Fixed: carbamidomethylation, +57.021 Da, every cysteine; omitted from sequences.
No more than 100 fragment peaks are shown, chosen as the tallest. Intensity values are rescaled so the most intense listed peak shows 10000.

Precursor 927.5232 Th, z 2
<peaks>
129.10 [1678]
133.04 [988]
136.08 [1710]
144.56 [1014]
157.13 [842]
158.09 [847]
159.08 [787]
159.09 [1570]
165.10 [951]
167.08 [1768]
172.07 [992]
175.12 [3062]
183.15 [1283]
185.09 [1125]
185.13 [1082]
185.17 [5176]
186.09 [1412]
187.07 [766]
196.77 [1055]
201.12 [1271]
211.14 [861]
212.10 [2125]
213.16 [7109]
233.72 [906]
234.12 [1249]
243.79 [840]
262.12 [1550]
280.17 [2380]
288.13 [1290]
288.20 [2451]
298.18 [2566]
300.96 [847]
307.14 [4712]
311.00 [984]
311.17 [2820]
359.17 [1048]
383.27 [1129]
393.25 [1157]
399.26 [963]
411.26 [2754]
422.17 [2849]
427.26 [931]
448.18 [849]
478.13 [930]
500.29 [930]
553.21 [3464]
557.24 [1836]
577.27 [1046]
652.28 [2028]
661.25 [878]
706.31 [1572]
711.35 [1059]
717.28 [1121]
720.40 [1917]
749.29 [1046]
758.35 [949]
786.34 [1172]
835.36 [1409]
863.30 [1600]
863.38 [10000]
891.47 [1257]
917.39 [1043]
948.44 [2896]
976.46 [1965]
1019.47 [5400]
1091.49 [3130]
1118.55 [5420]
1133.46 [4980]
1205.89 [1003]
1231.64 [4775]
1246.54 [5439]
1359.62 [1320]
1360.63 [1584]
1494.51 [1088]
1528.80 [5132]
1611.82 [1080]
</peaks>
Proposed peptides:
  LVLPSLLVALEEESWR (0.99)
PTMs: none
Formula: C86H140N20O25
Monoisotopic mass: 1853.0299 Da
Error: +1.1 ppm
Share of listed intensity explained: 34%
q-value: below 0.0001
Species: Dicentrarchus labrax
Observed mass: 1853.032 Da
Order not fixed by the main ion series: L1-V2, P4-L6, E13-W15
Fragment matches: {"158.09": "y1-NH3", "159.09": "imm. W", "175.12": "y1", "185.17": "a2", "213.16": "b2", "280.17": "int LPS-H2O", "298.18": "int LPS", "411.26": "int LPSL", "577.27": "y4", "706.31": "y5", "835.36": "y6", "948.44": "y7", "1019.47": "y8", "1118.55": "y9", "1231.64": "y10", "1528.80": "y13"}

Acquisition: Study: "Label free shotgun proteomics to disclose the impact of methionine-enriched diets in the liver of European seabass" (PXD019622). The biological source of the sample is Dicentrarchus labrax. Recorded for this sample: material: liver; time: 85 days of feeding. The digesting enzyme was trypsin. Instrument | Q Exactive.